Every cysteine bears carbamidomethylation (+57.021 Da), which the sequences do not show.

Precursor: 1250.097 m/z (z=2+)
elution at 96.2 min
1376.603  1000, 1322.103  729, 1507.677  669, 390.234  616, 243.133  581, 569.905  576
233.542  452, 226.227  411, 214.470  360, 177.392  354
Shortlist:
1) IEIWVMHDVGGPNVESCGEGSVK (toss-up, 60%)
Assignments: y4 at 390.234, y14 at 1376.603, b2 at 243.133

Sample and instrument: The material is from Mus musculus. Conditions of this sample: strain: RENCA; tumor type: renal cancer; extract: membrane-enriched fraction. The enzyme used for digestion was trypsin. Peptides were fragmented with HCD and the spectra were recorded on Q Exactive.